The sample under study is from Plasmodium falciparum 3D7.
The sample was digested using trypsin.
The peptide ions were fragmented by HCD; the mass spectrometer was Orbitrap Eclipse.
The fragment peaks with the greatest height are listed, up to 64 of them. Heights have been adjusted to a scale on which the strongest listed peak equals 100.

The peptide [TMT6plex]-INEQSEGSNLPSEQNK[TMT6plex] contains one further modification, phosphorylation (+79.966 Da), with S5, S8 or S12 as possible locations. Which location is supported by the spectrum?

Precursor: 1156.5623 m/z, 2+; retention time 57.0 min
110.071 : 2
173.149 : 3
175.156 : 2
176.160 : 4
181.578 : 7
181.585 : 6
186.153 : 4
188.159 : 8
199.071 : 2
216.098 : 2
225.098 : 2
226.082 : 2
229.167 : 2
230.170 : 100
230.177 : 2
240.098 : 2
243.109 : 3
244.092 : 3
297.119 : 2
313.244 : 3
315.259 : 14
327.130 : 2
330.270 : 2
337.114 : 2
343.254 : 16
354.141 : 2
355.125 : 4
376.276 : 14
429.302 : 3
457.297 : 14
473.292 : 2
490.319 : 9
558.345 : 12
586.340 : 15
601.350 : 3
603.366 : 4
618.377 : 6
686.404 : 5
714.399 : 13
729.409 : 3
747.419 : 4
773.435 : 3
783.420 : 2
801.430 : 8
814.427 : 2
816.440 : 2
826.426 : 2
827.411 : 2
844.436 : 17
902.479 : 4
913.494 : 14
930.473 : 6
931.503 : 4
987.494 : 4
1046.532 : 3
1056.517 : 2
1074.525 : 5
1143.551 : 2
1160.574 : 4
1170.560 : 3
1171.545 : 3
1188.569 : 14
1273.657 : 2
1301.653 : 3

Agreement with b8 at 1074.525, b9 at 1188.569 and b10 at 1301.653 is found for S12 but not for S8. The ions b5 at 801.430, b6 at 930.473 and b9 at 1188.569 fit S12 and not S5. The modification lies on S12, hence [TMT6plex]-INEQSEGSNLPS[Phospho]EQNK[TMT6plex].

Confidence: 0.99
Matched peaks: [(376.276, "y1"), (490.319, "y2"), (618.377, "y3"), (747.419, "y4"), (343.254, "b1"), (457.297, "b2"), (586.340, "b3"), (714.399, "b4"), (801.430, "b5"), (930.473, "b6"), (987.494, "b7"), (1074.525, "b8"), (1188.569, "b9"), (1301.653, "b10"), (473.292, "y2-NH3"), (601.350, "y3-NH3"), (729.409, "y4-H2O"), (816.440, "y5-H3PO4"), (913.494, "y6-H3PO4"), (783.420, "b5-H2O"), (1056.517, "b8-H2O"), (1170.560, "b9-H2O"), (1171.545, "b9-NH3"), (315.259, "a1"), (429.302, "a2"), (558.345, "a3"), (686.404, "a4"), (773.435, "a5"), (902.479, "a6"), (1046.532, "a8"), (1160.574, "a9"), (1273.657, "a10"), (216.098, "int(QS)"), (226.082, "int(NE-H2O)"), (243.109, "int(QN)"), (244.092, "int(NE)"), (230.170, "tag ion")]